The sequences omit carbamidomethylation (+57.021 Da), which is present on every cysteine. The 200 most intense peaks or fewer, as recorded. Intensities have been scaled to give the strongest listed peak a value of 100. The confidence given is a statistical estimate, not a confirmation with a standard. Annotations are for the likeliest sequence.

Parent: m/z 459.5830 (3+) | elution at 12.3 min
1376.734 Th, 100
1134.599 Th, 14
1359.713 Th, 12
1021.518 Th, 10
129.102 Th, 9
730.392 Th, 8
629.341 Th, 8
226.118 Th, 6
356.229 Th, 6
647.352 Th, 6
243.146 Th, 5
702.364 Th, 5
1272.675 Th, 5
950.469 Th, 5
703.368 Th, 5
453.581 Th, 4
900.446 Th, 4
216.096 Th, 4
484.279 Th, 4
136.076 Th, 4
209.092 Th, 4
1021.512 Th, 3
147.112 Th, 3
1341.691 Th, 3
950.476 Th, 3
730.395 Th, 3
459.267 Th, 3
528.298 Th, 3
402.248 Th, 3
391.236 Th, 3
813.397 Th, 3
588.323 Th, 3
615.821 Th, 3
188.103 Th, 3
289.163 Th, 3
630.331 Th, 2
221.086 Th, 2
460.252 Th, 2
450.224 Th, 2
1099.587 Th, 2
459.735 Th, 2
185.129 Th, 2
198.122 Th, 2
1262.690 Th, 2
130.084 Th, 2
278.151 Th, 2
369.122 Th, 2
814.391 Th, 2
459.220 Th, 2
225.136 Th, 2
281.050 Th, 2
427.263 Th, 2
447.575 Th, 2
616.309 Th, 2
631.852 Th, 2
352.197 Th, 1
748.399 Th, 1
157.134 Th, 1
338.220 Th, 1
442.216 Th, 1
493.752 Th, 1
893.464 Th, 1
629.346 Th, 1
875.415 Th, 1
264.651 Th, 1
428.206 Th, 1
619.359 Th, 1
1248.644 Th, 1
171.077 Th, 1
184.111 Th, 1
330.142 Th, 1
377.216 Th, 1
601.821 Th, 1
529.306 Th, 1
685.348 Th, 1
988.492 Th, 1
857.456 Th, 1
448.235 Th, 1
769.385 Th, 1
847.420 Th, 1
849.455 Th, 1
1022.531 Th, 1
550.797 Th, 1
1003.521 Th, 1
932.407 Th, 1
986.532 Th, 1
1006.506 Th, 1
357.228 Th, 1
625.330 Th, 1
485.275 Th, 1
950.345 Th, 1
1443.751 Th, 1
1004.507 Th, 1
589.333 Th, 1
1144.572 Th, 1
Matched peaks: y1 = 147.11, y2 = 278.15, y3 = 391.24, y4 = 528.30, y4++ = 264.65, y5 = 629.35, y6 = 730.39, y7 = 893.46, y8 = 950.48, y9 = 1021.51, y10 = 1134.60, y11 = 1262.69, y11++ = 631.85, b2 = 243.15, b3 = 356.23, b4 = 427.26, b5 = 484.28, b6 = 647.35, b7 = 748.40, b8 = 849.46, b9++ = 493.75, b10 = 1099.59, b11++ = 615.82, y1-H2O = 129.10, y1-NH3 = 130.08, b2-H2O = 225.14, b2-NH3 = 226.12, b3-H2O = 338.22, b6-H2O = 629.34, b6-NH3 = 630.33, a6 = 619.36, precursor-H2O+++ = 453.58, precursor = 1376.73, THL internal = 352.20, imm. Y = 136.08, y4 iso1 = 529.31
Shortlist:
1. NKIAGYTTHLMK - 99%
Modified residues: none
Backbone bonds with an ion: 11 of 11
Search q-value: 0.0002
Observed mass: 1375.727 Da
Residues whose order the peaks leave open: none
Probable second peptide in the scan: NTNWINR (2+), giving b2 = 216.10, y2 = 289.16, b3 = 330.14, y3 = 402.25, y4 = 588.32, y5 = 702.36

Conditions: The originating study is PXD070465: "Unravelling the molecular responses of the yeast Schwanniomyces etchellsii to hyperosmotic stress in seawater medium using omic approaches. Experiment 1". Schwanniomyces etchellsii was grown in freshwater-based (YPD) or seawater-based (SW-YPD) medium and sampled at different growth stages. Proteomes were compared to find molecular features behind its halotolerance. Experimental condition: organism: Schwanniomyces etchellsii; strain: CECT 11406; material: yeast cells. The proteins underwent trypsin digestion. Spectra from TripleTOF 6600+.